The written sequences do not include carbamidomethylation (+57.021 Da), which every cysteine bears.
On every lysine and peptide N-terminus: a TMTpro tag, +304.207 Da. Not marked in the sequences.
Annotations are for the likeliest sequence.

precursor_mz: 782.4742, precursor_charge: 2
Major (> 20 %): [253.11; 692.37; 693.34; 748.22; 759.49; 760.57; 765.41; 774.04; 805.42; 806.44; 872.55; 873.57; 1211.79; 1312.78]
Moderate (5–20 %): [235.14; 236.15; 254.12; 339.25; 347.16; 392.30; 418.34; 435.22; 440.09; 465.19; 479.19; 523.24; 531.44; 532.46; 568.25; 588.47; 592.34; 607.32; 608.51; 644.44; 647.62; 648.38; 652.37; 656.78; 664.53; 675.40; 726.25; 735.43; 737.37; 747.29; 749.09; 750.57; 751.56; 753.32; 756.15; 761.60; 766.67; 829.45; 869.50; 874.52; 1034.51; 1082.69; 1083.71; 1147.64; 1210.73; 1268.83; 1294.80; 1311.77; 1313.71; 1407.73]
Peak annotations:
| m/z | ion |
|---|---|
| 253.11 | y2 +PH |
| 692.37 | y6 |
| 805.42 | y7 +I |
| 418.34 | b1 +L |
| 531.44 | b2 +L |
| 644.44 | b3 +L |
| 759.49 | b4 +D |
| 872.55 | b5 +I |
| 1082.69 | b7 +PL |
| 1210.73 | b8 +Q |
| 1311.77 | b9 +T |
| 235.14 | y2-H2O |
| 465.19 | y4-NH3 |
| 675.40 | y6-NH3 |
| 1294.80 | b9-NH3 |
Likeliest peptide: LLLDIPLQTPH, probability 0.99
Chemical formula: C67[13C]7H123N15[15N]2O19
Precursor error: -1.2 ppm
Explained intensity: 28%
Backbone bonds with an ion: 8 of 10
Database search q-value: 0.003
Measured neutral mass: 1562.934 Da
Peptide ends: one end was not made by the enzyme
Residues the ladder does not order: P6-L7, P10-H11

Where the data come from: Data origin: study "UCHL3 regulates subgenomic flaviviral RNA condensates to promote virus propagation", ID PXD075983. The sample is from Homo sapiens. The peptides come from proteins digested with trypsin. How were the spectra acquired? On Q Exactive HF, using CID. The fragment scans are low resolution (about ±0.5 m/z).